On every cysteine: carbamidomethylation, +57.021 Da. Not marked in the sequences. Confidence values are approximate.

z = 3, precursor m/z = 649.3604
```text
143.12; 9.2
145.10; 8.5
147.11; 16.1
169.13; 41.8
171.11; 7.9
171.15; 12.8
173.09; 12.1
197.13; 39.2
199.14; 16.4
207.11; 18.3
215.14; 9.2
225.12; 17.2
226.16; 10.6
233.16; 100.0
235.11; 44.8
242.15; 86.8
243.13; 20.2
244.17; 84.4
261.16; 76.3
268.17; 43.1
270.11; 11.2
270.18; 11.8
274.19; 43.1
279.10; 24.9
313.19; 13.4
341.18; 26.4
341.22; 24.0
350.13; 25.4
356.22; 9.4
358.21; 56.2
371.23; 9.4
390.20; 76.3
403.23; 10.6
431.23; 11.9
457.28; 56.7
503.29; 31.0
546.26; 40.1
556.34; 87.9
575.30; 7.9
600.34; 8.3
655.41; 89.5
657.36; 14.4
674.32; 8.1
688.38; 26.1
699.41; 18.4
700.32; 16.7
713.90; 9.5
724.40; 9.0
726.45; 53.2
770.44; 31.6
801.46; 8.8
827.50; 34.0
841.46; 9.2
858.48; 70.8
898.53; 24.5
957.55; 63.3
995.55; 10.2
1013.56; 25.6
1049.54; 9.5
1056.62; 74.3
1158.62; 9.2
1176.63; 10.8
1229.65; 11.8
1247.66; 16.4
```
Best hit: FLELPVAYDATAVVVNPK (confidence 99%)
Modifications: none | Error: +1.7 ppm | Bonds covered: 16 of 17 | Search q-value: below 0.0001 | From protein: Phosphate-binding protein (B9G79_10625, A0A1Z3N950) | Protein positions: 97-114
Fragment assignments:
ion	m/z
a2	233.16
y6	655.41
y5	556.34
y2	244.17
b2	261.16
b3	390.20
y4	457.28
y3	358.21
y7	726.45
AY internal	235.11
PVA internal	268.17
PV-CO internal	169.13
PVAYD internal	546.26
PV internal	197.13
y8	827.50
b7	770.44
b4	503.29
y3-NH3	341.18
y10	1013.56
AYD internal	350.13
YD internal	279.10
y9	898.53
LE internal	243.13
b6	699.41
AY-CO internal	207.11
LE-H2O internal	225.12
VV internal	199.14
y12	1247.66
y1	147.11
VVN internal	313.19
VV-CO internal	171.15
AT internal	173.09
PVAY internal	431.23
y12-H2O	1229.65
AVV internal	270.18
y11	1176.63
y2-H2O	226.16
y10-H2O	995.55
LEL internal	356.22
TAVV internal	371.23
y11-H2O	1158.62
VA-CO internal	143.12
LE-CO internal	215.14
AT-CO internal	145.10
b5	600.34
VA internal	171.11

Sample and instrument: Experimental condition: organism: Bdellovibrio bacteriovorus; material: cells; extract: whole cell extract; method: Q Exactive, HCD, 120 min gradient. Digestion protease: trypsin. For these spectra the fragmentation method was HCD.